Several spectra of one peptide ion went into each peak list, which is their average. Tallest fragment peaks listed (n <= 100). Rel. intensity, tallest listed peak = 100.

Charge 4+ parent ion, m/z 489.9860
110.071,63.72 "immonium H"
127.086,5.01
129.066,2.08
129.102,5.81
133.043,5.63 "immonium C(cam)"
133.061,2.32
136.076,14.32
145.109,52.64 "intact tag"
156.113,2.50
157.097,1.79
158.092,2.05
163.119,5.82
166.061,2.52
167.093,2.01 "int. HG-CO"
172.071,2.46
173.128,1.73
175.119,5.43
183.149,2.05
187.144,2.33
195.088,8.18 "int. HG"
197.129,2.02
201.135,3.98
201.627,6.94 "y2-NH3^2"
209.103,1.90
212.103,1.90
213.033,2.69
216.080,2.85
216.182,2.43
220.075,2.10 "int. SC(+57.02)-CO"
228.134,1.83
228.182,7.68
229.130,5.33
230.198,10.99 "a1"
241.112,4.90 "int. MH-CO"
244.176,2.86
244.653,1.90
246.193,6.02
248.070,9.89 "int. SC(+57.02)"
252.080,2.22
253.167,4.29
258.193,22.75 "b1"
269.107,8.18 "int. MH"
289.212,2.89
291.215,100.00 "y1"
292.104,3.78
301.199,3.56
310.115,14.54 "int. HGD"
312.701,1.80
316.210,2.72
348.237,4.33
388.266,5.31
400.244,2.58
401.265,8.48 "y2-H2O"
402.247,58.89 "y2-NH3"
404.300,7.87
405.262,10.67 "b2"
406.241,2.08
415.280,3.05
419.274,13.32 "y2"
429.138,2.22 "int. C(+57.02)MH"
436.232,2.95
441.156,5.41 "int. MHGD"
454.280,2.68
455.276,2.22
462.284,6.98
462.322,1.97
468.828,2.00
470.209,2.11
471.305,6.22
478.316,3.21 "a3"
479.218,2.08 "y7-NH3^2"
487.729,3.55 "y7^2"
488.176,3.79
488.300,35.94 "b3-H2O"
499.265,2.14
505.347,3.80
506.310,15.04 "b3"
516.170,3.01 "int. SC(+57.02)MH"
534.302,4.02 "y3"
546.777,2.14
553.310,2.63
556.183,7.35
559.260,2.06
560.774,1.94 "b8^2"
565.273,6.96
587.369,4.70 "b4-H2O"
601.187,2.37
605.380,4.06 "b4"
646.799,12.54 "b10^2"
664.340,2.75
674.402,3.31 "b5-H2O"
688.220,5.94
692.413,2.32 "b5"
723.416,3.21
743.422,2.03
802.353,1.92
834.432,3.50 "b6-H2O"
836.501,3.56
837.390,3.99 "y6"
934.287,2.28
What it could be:
  (+144.10)-LFTVSC(+57.02)MHGDMDQK(+144.10), 0.99
Mods: an iTRAQ 4-plex tag on the N-terminus, carbamidomethylation on C6 and an iTRAQ 4-plex tag on K14 | Chemical formula: C77[13C]6H133N21[15N]2O25S3 | Theoretical neutral mass: 1955.9147 Da | Bond coverage: 11 of 13

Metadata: Species of origin: Plasmodium falciparum. Fragmentation was done with HCD.